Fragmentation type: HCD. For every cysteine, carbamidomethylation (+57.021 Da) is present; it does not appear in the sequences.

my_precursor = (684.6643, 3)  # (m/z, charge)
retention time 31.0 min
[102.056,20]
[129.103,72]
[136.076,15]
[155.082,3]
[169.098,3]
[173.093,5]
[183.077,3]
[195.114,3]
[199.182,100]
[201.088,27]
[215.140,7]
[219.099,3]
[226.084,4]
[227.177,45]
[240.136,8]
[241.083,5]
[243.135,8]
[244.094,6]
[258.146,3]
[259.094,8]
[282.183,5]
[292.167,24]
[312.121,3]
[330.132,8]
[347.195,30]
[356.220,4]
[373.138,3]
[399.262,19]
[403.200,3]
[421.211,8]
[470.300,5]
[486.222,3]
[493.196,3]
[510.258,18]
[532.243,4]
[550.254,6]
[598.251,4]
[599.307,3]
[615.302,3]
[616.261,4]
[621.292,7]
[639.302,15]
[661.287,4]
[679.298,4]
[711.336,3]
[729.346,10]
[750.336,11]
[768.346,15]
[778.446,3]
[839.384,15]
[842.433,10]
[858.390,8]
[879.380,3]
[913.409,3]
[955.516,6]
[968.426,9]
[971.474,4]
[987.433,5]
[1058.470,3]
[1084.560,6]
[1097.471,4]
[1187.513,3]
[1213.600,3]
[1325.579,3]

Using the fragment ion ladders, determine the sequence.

In neutral form, the 3+ precursor at m/z 684.6643 has a mass of 2050.971 Da.

y ions in order from the C-terminus, measured from water plus a proton (19.018):
y2 219.099: +200.081 = a gap (could be A + E, in either order)
y3 347.195: +128.096 = K
y4 510.258: +163.063 = Y
y5 639.302: +129.044 = E
y6 768.346: +129.044 = E
y7 839.384: +71.038 = A
y8 968.426: +129.042 = E
y9 1097.471: +129.045 = E
y11 1325.579: +228.108 = a gap (could be D + L/I, or E + V, or M + P, in either order)
Subtracting the last y ion from MH+: 726.40 = a stretch that the mass alone does not identify

The b ladder begins at 1.007 (a proton) and is read from the N-terminus:
b2 227.177: +226.170 = tentatively L/I + L/I
b3 356.220: +129.043 = E
b5 599.307: +243.087 = a gap (could be D + Q, or E + N, or G + W, in either order)
b7 842.433: +243.126 = a gap (could be D + K, or R + S, in either order)
b8 955.516: +113.083 = L/I
b9 1084.560: +129.044 = E
b10 1213.600: +129.040 = E

From b 599.307, y 1325.579 and the neutral mass: 128.10 = K
From b 842.433, y 1325.579 and the neutral mass: 115.03 = D

So far the sequence reads {226.170}E{243.087}KDLEEAEEYK{200.081}, with masses in place of the unread parts. Leu and Ile weigh the same, so both are written L.

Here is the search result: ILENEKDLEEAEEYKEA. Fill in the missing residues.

IL weighs 226.168, for the gap of 226.170.
NE weighs 243.086, for the gap of 243.087.
EA weighs 200.080, for the gap of 200.081.
The whole peptide comes to 2050.958 Da, against 2050.971 measured.

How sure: very high, 99%
Ion assignments: 219.099 y2, 347.195 y3, 510.258 y4, 639.302 y5, 768.346 y6, 839.384 y7, 968.426 y8, 1097.471 y9, 1325.579 y11, 913.409 y15²⁺, 227.177 b2, 356.220 b3, 599.307 b5, 842.433 b7, 955.516 b8, 1084.560 b9, 1213.600 b10, 201.088 y2-H2O, 621.292 y5-H2O, 750.336 y6-H2O, 199.182 a2, 215.140 internal LE-CO, 226.084 internal EN-H2O, 240.136 internal EK-H2O, 241.083 internal EE-H2O, 243.135 internal LE, 244.094 internal EN, 258.146 internal EK, 259.094 internal EE, 292.167 internal YK, 312.121 internal EEA-H2O, 330.132 internal EEA, 373.138 internal ENE, 403.200 internal EYK-H2O, 421.211 internal EYK, 486.222 internal LENE, 493.196 internal AEEY, 550.254 internal EEYK, 102.056 Imm-E, 136.076 Imm-Y